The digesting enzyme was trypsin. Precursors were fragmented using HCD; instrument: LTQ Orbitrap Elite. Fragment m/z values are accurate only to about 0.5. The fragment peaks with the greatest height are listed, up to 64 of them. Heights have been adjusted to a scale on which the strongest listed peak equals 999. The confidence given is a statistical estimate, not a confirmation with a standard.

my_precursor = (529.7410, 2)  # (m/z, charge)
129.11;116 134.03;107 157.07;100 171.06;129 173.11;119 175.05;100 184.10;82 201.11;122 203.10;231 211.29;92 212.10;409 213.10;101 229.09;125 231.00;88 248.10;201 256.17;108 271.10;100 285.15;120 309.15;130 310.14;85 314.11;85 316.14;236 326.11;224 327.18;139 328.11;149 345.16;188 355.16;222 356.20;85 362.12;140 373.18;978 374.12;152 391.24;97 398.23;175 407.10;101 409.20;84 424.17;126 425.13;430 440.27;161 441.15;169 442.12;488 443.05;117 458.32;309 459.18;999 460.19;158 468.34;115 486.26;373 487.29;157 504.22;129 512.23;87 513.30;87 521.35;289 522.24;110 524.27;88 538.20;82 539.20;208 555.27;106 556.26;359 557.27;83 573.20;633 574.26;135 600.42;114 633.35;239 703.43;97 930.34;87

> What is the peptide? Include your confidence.
SDIGINPNND
How sure: confident

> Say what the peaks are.
| m/z | ion |
|---|---|
| 134.03 | y(1) |
| 248.10 | y(2) |
| 362.12 | y(3) |
| 459.18 | y(4) |
| 573.20 | y(5) |
| 203.10 | b(2) |
| 316.14 | b(3) |
| 373.18 | b(4) |
| 486.26 | b(5) |
| 600.42 | b(6) |
| 441.15 | y(4)-H2O |
| 442.12 | y(4)-NH3 |
| 555.27 | y(5)-H2O |
| 355.16 | b(4)-H2O |
| 468.34 | b(5)-H2O |
| 175.05 | a(2) |
| 345.16 | a(4) |
| 374.12 | b(4) isotope |
| 443.05 | y(4)-NH3 isotope |
| 460.19 | y(4) isotope |
| 487.29 | b(5) isotope |
| 574.26 | y(5) isotope |

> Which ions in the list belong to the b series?
b2, b3, b4, b5 and b6.

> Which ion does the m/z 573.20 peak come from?
The ion y(5) gives the peak at m/z 573.20; it corresponds to the last 5 residues (NPNND), charge 1+.

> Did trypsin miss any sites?
No.

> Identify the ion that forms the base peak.
m/z 459.18 represents y(4), namely the last 4 residues (PNND), charge 1+.